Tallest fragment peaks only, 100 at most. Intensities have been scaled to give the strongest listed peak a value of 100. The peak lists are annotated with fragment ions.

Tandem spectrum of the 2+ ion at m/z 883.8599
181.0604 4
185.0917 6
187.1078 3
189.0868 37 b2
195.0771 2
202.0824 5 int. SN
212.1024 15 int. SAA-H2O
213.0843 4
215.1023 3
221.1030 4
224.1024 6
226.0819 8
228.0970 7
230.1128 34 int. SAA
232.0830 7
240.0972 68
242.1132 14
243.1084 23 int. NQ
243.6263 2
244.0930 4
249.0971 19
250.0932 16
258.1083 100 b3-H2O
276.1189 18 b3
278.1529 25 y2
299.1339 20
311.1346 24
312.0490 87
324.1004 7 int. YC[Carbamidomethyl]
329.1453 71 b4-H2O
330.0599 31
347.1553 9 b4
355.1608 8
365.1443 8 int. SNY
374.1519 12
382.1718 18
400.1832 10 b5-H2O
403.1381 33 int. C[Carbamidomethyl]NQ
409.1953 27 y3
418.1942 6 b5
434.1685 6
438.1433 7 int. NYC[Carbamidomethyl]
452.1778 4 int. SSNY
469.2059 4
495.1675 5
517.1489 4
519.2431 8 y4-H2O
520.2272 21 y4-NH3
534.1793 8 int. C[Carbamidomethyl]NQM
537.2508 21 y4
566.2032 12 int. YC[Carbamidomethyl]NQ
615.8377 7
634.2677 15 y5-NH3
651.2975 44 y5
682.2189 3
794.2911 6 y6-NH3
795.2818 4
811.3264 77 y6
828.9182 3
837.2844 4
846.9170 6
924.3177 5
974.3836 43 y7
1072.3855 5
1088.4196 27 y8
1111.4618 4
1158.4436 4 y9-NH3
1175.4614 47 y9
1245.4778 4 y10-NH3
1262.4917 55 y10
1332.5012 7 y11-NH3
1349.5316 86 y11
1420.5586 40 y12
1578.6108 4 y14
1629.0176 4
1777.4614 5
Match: STSAASSSNYC[Carbamidomethyl]NQMMK (very strong, 99%)
Modified residues: carbamidomethylation on C11
Elemental formula: C68H111N21O28S3
Monoisotopic mass: 1765.7070 Da
Share of listed intensity explained: 68%
Source protein: Ribonuclease pancreatic (RNASE1, P61823)
Species: Bos taurus
Observed mass: 1765.705 Da
Specificity: one end was not made by the enzyme

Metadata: The sample was taken from Homo sapiens. Recorded for this sample: strain: SupT1; material: virion RNA interactome capture eluate (oligo(dT) capture of purified viral particles). The digesting enzyme was trypsin. The measurements were made on Q Exactive. These are deconvoluted peaks, so an ion of higher charge, the precursor included, can appear at its 1+ m/z.